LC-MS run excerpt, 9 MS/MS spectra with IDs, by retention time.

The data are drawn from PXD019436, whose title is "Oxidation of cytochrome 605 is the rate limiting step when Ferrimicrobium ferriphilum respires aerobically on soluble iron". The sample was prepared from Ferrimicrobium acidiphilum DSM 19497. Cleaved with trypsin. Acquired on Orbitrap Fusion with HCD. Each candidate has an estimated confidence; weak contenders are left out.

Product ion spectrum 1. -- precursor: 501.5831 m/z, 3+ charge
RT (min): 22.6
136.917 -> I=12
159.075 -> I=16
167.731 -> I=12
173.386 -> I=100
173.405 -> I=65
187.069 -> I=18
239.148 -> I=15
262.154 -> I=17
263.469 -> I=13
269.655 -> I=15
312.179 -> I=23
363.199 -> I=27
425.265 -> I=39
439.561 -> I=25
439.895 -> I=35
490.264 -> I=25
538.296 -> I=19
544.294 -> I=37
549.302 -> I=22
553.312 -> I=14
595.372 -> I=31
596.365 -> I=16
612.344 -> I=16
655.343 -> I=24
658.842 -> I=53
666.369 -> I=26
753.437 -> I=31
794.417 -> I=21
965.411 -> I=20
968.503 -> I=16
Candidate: GEPDHDVSAGIIHR
P(correct): 0.90
Explained peaks:
| m/z | ion |
|---|---|
| 312.18 | y2 |
| 425.27 | y3 |
| 595.37 | y5 |
| 753.44 | y7 |
| 658.84 | y12(2+) |
| 439.56 | y12(3+) |
| 187.07 | b2 |
| 965.41 | b10 |
| 544.29 | y10-NH3(2+) |
| 159.08 | a2 |
| 439.90 | y12(3+) isotope |

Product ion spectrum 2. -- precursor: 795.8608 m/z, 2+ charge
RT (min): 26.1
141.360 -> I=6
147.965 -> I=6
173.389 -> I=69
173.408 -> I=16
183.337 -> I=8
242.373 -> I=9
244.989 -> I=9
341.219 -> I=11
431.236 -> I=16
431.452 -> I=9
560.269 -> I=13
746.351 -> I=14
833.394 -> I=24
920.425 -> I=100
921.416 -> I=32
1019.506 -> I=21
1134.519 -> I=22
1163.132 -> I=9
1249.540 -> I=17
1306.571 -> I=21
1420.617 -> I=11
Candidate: VANGDDVSSWEGAQR
P(correct): 0.99
Explained peaks:
| m/z | ion |
|---|---|
| 431.24 | y4 |
| 560.27 | y5 |
| 746.35 | y6 |
| 833.39 | y7 |
| 920.43 | y8 |
| 1019.51 | y9 |
| 1134.52 | y10 |
| 1249.54 | y11 |
| 1306.57 | y12 |
| 1420.62 | y13 |

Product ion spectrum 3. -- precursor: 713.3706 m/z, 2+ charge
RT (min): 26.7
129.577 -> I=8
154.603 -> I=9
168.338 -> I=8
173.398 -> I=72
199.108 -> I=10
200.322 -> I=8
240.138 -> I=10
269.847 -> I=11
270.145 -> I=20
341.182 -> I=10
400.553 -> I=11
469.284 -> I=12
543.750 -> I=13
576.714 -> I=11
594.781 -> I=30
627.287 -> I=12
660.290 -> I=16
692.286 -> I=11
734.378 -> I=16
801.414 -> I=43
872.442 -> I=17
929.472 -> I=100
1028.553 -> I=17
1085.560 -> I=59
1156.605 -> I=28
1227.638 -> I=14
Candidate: TPAAGVGAPTDLEAR
P(correct): 0.99
Explained peaks:
| m/z | ion |
|---|---|
| 801.41 | y7 |
| 872.44 | y8 |
| 929.47 | y9 |
| 1028.55 | y10 |
| 1085.56 | y11 |
| 1156.61 | y12 |
| 1227.64 | y13 |
| 199.11 | b2 |
| 270.15 | b3 |
| 341.18 | b4 |

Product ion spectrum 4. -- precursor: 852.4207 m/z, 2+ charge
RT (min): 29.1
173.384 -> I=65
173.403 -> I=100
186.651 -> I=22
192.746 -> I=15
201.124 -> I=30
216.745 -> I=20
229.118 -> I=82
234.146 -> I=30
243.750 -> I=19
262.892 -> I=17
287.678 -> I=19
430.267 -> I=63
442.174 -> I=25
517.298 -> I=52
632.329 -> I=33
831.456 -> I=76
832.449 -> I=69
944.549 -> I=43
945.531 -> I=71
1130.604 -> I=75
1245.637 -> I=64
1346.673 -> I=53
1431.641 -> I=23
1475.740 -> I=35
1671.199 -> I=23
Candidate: VEETDGQLSLN(deam)SPVSK
P(correct): 0.98
Explained peaks:
| m/z | ion |
|---|---|
| 234.15 | y2 |
| 430.27 | y4 |
| 517.30 | y5 |
| 632.33 | y6 |
| 832.45 | y8 |
| 945.53 | y9 |
| 1130.60 | y11 |
| 1245.64 | y12 |
| 1346.67 | y13 |
| 1475.74 | y14 |
| 229.12 | b2 |
| 201.12 | a2 |

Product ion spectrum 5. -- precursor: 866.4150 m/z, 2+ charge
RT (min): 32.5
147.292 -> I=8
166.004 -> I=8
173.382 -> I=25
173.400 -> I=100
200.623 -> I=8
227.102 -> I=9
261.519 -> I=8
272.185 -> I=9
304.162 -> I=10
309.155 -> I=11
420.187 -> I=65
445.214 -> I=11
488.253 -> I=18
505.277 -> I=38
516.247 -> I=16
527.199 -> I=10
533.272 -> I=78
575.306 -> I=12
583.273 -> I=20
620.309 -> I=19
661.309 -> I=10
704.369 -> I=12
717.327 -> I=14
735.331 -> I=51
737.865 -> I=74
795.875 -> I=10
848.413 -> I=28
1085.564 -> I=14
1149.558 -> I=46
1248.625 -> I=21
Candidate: AADPEVGQM(ox)ISEAIER
P(correct): 0.90
Explained peaks:
| m/z | ion |
|---|---|
| 304.16 | y2 |
| 1149.56 | y10 |
| 1248.63 | y11 |
| 737.87 | y13(2+) |
| 583.27 | b6 |
| 1085.56 | y10-CH4SO |

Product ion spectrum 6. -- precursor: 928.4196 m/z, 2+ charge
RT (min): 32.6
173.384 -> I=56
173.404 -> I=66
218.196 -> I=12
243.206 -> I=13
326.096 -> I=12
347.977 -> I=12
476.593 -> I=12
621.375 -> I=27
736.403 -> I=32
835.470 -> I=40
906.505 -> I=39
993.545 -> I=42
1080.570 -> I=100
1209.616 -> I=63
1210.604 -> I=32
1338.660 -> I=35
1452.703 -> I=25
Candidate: DSGGSNEESSAVDTFVVR
P(correct): 0.99
Explained peaks:
| m/z | ion |
|---|---|
| 621.38 | y5 |
| 736.40 | y6 |
| 835.47 | y7 |
| 906.51 | y8 |
| 993.55 | y9 |
| 1080.57 | y10 |
| 1209.62 | y11 |
| 1338.66 | y12 |
| 1452.70 | y13 |

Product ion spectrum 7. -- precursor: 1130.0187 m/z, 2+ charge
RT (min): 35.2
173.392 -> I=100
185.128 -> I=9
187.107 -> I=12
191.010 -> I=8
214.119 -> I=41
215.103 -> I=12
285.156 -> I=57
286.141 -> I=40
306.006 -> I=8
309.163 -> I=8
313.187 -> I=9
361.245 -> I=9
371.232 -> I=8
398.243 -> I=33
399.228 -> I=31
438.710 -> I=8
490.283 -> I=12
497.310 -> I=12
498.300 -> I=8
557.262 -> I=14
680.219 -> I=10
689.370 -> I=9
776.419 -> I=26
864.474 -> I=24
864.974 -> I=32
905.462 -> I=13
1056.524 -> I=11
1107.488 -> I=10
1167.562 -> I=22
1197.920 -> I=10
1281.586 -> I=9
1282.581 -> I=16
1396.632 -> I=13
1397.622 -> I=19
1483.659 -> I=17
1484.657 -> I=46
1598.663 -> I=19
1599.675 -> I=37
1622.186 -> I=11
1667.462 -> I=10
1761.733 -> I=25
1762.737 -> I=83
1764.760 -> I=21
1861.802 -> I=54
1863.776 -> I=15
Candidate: NVAIVYDSN(deam)DFDQ(deam)SQAETLK
P(correct): 0.90
Explained peaks:
| m/z | ion |
|---|---|
| 361.25 | y3 |
| 490.28 | y4 |
| 776.42 | y7 |
| 905.46 | y8 |
| 1167.56 | y10 |
| 1282.58 | y11 |
| 1397.62 | y12 |
| 1484.66 | y13 |
| 1599.68 | y14 |
| 1762.74 | y15 |
| 1861.80 | y16 |
| 214.12 | b2 |
| 285.16 | b3 |
| 398.24 | b4 |
| 497.31 | b5 |
| 185.13 | internal-AI |

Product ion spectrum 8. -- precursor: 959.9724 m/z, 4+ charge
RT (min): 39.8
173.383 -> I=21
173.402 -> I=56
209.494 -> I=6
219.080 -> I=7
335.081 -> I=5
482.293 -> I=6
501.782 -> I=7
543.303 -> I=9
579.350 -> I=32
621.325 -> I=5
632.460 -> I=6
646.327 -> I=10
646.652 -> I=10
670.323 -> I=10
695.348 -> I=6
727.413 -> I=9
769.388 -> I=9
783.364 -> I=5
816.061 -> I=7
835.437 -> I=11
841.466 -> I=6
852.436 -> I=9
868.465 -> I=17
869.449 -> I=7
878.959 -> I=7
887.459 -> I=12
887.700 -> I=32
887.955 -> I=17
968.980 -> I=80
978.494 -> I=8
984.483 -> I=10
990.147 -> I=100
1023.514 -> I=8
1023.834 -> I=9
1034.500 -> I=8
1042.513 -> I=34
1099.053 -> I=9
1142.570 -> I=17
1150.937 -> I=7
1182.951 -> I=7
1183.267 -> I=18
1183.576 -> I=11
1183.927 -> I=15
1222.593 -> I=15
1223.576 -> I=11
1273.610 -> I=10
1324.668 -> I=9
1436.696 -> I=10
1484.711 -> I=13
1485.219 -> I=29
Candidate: SMAPPSVVVPPQTTC(cam)SLFPNYFHNSVHNPGDIGIR isolated at M+1
P(correct): 0.90
Explained peaks:
| m/z | ion |
|---|---|
| 727.41 | y7 |
| 841.47 | y8 |
| 978.49 | y9 |
| 968.98 | y17(2+) |
| 646.33 | y17(3+) |
| 1042.51 | y18(2+) |
| 695.35 | y18(3+) |
| 1099.05 | y19(2+) |
| 1142.57 | y20(2+) |
| 1222.59 | y21(2+) |
| 1484.71 | y26(2+) |
| 990.15 | y26(3+) |
| 219.08 | b2 |
| 670.32 | b7 |
| 769.39 | b8 |
| 868.47 | b9 |
| 1183.58 | b33(3+) |
| 579.35 | internal-PPSVVV |
| 1485.22 | y26(2+) isotope |

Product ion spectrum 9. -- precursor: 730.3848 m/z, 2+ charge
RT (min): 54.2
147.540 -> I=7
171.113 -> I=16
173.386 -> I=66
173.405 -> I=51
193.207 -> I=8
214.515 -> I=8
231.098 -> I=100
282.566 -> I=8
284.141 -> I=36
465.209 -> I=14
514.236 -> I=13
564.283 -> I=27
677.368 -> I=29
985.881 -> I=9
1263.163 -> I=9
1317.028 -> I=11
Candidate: AVVPFYGVIPWPD
P(correct): 0.90
Explained peaks:
| m/z | ion |
|---|---|
| 231.10 | y2 |
| 514.24 | y4 |
| 171.11 | b2 |
| 677.37 | b6 |
| 564.28 | internal-PFYGV |